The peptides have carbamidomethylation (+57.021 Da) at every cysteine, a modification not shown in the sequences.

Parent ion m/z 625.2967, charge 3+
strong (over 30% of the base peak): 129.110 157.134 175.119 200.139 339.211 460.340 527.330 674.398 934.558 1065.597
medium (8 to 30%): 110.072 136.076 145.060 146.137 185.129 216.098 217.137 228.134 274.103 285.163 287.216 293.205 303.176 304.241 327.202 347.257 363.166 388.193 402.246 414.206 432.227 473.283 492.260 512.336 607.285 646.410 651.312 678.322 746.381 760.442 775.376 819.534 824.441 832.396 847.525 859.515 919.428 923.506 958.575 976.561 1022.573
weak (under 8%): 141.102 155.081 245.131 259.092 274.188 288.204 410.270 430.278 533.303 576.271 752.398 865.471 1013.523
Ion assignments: 175.119 (y1 +R), 492.260 (y4 +SVM), 607.285 (y5 +D), 678.322 (y6 +A), 775.376 (y7 +P), 388.193 (y7^2), 832.396 (y8 +G), 919.428 (y9 +S), 145.060 (b2 +SG)
Assignment: SGPGPGLGSGSTSGPADSVMR, 0.90
Modified residues: none
Elemental formula: C75H124N24O30S
Backbone bonds with an ion: 8 of 20
Protein match: Microtubule-associated protein 6 (MAP6, Q96JE9)

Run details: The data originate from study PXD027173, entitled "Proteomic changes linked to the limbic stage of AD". The sample analysed here came from Homo sapiens. Cryostat sections lysed in SDS/DTT, alkylated, ethanol precipitated; lysines chemically acetylated with NAS-d3 for global/acetylome, or Fe(III)-IMAC phosphopeptide enrichment; tryptic digestion; nanoLC C18 on Q Exactive HF-X, top20 or top15 DDA. Experimental condition: material: brain tissue, entorhinal cortex; clinical group: Alzheimer's disease (Braak stage III-IV); extract: NAS-d3 chemical acetylation, unenriched peptides (global proteome and acetylome). Proteins were digested with trypsin. Precursors were fragmented using HCD.